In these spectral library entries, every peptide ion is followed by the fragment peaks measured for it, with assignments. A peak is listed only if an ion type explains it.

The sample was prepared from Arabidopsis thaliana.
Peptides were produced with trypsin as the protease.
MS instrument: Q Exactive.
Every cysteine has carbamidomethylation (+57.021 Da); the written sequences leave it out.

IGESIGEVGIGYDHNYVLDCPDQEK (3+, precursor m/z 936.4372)
[
mass=776.326, height=10000 (y6)
mass=387.188, height=8273 (b4)
mass=616.296, height=7529 (y5)
mass=1154.530, height=7445 (y20++)
mass=369.179, height=7157 (b4-H2O)
mass=1004.440, height=6447 (y8)
mass=171.114, height=6239 (b2)
mass=1011.949, height=5090 (y17++)
mass=891.357, height=4592 (y7)
mass=300.155, height=3928 (b3)
mass=274.105, height=3594 (GES internal)
mass=1103.503, height=3517 (y9)
mass=404.216, height=3206 (y3)
mass=256.094, height=3062 (GES-H2O internal)
mass=1061.473, height=2920 (y18++)
mass=258.146, height=2771 (y2-H2O)
mass=926.892, height=2717 (y15++)
mass=129.103, height=2264 (y1-H2O)
mass=1266.583, height=2224 (y10)
mass=1380.608, height=2054 (y11)
mass=1254.570, height=1845 (y22++)
mass=470.188, height=1269 (PDQE internal)
mass=1852.790, height=1228 (y15)
mass=147.113, height=1155 (y1)
mass=343.162, height=1149 (GEVG internal)
mass=386.202, height=1128 (y3-H2O)
mass=359.195, height=1078 (a4)
mass=758.318, height=1053 (y6-H2O)
]
Assignment confidence: firm, 99%

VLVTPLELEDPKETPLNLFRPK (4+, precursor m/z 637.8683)
[
mass=185.166, height=10000 (a2)
mass=720.427, height=8120 (y12++)
mass=213.161, height=7959 (b2)
mass=183.150, height=4434 (PL-CO internal)
mass=984.605, height=3733 (y8)
mass=697.343, height=3291 (PLELED internal)
mass=340.188, height=2866 (PLE internal)
mass=774.466, height=2817 (y6)
mass=963.529, height=2534 (y16++)
mass=211.146, height=2473 (PL internal)
mass=547.338, height=2335 (y4)
mass=1068.596, height=1949 (y18++)
mass=1439.838, height=1901 (y12)
mass=712.734, height=1891 (y18+++)
mass=899.007, height=1774 (y15++)
mass=201.125, height=1737 (VT internal)
mass=1214.704, height=1674 (y10)
mass=1020.071, height=1639 (y17++)
mass=173.130, height=1558 (VT-CO internal)
mass=226.157, height=1556 (y2-H2O)
mass=660.422, height=1396 (y5)
mass=1085.651, height=1265 (y9)
mass=129.102, height=1238 (y1-H2O)
mass=711.923, height=1202 (y12-NH3++)
mass=842.451, height=961 (y14++)
mass=955.014, height=953 (y16-NH3++)
mass=711.414, height=938 (y12-H2O++)
mass=120.082, height=909 (F immonium)
mass=746.413, height=887 (y19+++)
mass=492.805, height=882 (y8++)
mass=312.192, height=881 (TPL internal)
mass=453.271, height=873 (PLEL internal)
mass=441.235, height=804 (TPLE internal)
mass=887.553, height=773 (y7)
mass=243.136, height=770 (LE internal)
mass=954.517, height=743 (y16-H2O++)
mass=456.246, height=735 (PKET internal)
mass=777.937, height=654 (y13++)
mass=312.228, height=558 (b3)
mass=215.141, height=427 (LE-CO internal)
mass=199.109, height=404 (TP internal)
mass=487.206, height=402 (ELED internal)
mass=314.208, height=399 (LVT internal)
mass=400.268, height=356 (y3)
mass=171.114, height=351 (TP-CO internal)
mass=413.279, height=348 (b4)
mass=671.897, height=310 (y11++)
mass=245.078, height=286 (ED internal)
mass=355.200, height=285 (PKE internal)
]
Assignment confidence: firm, 99%

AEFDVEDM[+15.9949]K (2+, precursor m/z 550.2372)
[
mass=120.082, height=10000 (F immonium)
mass=173.093, height=9090 (a2)
mass=201.088, height=6166 (b2)
mass=129.103, height=5532 (y1-H2O)
mass=835.388, height=4702 (y7-CH4SO)
mass=294.149, height=3153 (y2)
mass=147.113, height=3105 (y1)
mass=637.290, height=2827 (y5)
mass=688.317, height=2785 (y6-CH4SO)
mass=899.383, height=2378 (y7)
mass=538.218, height=2300 (y4)
mass=573.289, height=2095 (y5-CH4SO)
mass=752.318, height=1951 (y6)
mass=130.087, height=1808 (y1-NH3)
mass=230.152, height=1560 (y2-CH4SO)
mass=409.177, height=1437 (y3)
mass=474.222, height=1345 (y4-CH4SO)
mass=345.180, height=887 (y3-CH4SO)
mass=520.214, height=849 (y4-H2O)
]
Assignment confidence: firm, 99%

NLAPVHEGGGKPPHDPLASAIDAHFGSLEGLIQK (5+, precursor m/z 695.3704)
[
mass=200.140, height=10000 (a2)
mass=228.135, height=4045 (b2)
mass=944.546, height=3164 (y9)
mass=1091.617, height=2715 (y10)
mass=984.039, height=2365 (y19++)
mass=650.359, height=1836 (y12++)
mass=258.145, height=1627 (y2-NH3)
mass=299.173, height=1417 (b3)
mass=275.172, height=1395 (y2)
mass=129.103, height=1268 (y1-H2O)
mass=843.449, height=1235 (y16++)
mass=447.200, height=1223 (PPHD internal)
mass=558.366, height=1139 (y5)
mass=141.103, height=1098 (AP-CO internal)
mass=614.842, height=1072 (y11++)
mass=388.258, height=1027 (y3)
mass=904.817, height=998 (y27+++)
mass=878.970, height=988 (y17++)
mass=257.163, height=985 (y2-H2O)
mass=805.092, height=946 (y23+++)
mass=267.110, height=884 (HE internal)
mass=947.825, height=854 (y28+++)
mass=147.113, height=843 (y1)
mass=211.109, height=804 (b2-NH3)
mass=209.105, height=775 (AH internal)
mass=405.227, height=767 (APVH internal)
mass=334.189, height=698 (PVH internal)
mass=463.233, height=685 (PVHE internal)
mass=1228.668, height=645 (y11)
mass=687.412, height=626 (y6)
mass=169.098, height=590 (AP internal)
mass=130.087, height=585 (y1-NH3)
mass=1207.146, height=527 (y23++)
mass=282.147, height=512 (b3-NH3)
mass=887.529, height=495 (y8)
]
Assignment confidence: firm, 99%

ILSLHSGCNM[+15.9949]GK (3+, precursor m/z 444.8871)
[
mass=705.301, height=10000 (y7-CH4SO)
mass=199.181, height=9703 (a2)
mass=769.303, height=8861 (y7)
mass=453.684, height=7005 (y8++)
mass=129.103, height=6919 (y1-H2O)
mass=421.684, height=5286 (y8-CH4SO++)
mass=147.113, height=3816 (y1)
mass=204.135, height=3772 (y2)
mass=682.265, height=3375 (y6)
mass=320.173, height=3252 (SLH-H2O internal)
mass=338.184, height=3252 (SLH internal)
mass=906.356, height=3182 (y8)
mass=618.270, height=2997 (y6-CH4SO)
mass=578.286, height=2978 (y11-CH4SO++)
mass=842.360, height=2612 (y8-CH4SO)
mass=553.740, height=2290 (y10++)
mass=130.087, height=1354 (y1-NH3)
mass=521.741, height=1285 (y10-CH4SO++)
mass=610.281, height=1184 (y11++)
mass=510.227, height=1075 (y9++)
mass=501.218, height=800 (y9-H2O++)
mass=601.271, height=783 (y11-H2O++)
mass=227.176, height=776 (b2)
mass=465.214, height=760 (y4)
mass=351.168, height=751 (y3)
mass=451.269, height=747 (LSLH internal)
mass=478.228, height=691 (y9-CH4SO++)
mass=186.125, height=663 (y2-H2O)
]
Assignment confidence: firm, 99%

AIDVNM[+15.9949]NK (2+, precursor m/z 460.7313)
[
mass=157.134, height=10000 (a2)
mass=736.334, height=4930 (y6)
mass=672.336, height=4144 (y6-CH4SO)
mass=129.103, height=2337 (y1-H2O)
mass=185.130, height=1981 (b2)
mass=147.114, height=1806 (y1)
mass=522.240, height=1683 (y4)
mass=621.309, height=1344 (y5)
mass=300.156, height=944 (b3)
mass=329.146, height=832 (DVN internal)
mass=261.157, height=801 (y2)
mass=458.238, height=765 (y4-CH4SO)
mass=130.087, height=724 (y1-NH3)
mass=408.191, height=691 (y3)
mass=557.307, height=679 (y5-CH4SO)
mass=719.308, height=542 (y6-NH3)
mass=476.181, height=236 (DVNM[+15.9949] internal)
mass=344.195, height=201 (y3-CH4SO)
mass=505.214, height=199 (y4-NH3)
mass=244.130, height=165 (y2-NH3)
]
Assignment confidence: firm, 99%